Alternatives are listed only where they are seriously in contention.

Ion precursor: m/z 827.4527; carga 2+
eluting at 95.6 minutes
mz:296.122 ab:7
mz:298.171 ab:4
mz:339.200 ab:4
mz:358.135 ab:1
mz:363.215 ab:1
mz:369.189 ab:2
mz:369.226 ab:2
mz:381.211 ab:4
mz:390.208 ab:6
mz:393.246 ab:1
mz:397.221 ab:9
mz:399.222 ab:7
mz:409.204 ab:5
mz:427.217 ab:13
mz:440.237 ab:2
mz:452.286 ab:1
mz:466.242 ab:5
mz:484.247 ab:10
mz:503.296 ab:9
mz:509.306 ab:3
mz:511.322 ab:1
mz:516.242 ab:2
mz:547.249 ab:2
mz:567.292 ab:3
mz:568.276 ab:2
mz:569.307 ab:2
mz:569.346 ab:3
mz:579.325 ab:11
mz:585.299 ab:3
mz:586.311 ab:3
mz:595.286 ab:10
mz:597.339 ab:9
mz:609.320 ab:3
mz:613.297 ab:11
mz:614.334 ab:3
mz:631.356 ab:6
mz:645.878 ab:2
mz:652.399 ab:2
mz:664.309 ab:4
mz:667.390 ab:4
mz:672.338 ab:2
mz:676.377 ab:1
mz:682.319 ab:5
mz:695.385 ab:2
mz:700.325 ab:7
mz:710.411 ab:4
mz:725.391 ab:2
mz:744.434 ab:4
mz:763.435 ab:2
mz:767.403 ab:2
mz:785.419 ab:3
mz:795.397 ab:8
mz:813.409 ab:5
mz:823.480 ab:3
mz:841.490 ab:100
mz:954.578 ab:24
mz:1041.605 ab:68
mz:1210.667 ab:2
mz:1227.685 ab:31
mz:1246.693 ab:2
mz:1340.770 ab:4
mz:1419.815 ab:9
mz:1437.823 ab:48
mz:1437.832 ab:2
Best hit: ESPLWSLPLQLGWK
Estimated probability: 99%
Modifications: none; Molecular formula: C80H120N18O20; Share of listed intensity explained: 83%; Backbone bonds with an ion: 10 of 13; Precursor neutral mass: 1652.891 Da
Labelled peaks:
296.122,b3-H2O
339.200,internal PLQ
390.208,y3
397.221,internal PLW
399.222,a4
409.204,b4-H2O
427.217,b4
452.286,internal LPLQ
503.296,y4
509.306,internal PLQLG
585.299,a5
595.286,b5-H2O
597.339,internal PLWSL
613.297,b5
614.334,y5-NH3
631.356,y5
682.319,b6-H2O
695.385,internal PLQLGW
700.325,b6
710.411,y12-H2O^2
744.434,y6
785.419,a7
795.397,b7-H2O
813.409,b7
841.490,y7
954.578,y8
1041.605,y9
1210.667,y10-NH3
1227.685,y10
1246.693,b11-H2O
1340.770,y11
1419.815,y12-H2O
1437.823,y12

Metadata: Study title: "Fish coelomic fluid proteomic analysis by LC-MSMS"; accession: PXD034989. Peptides were produced with trypsin as the protease. Tandem mass spectra were obtained on timsTOF Pro.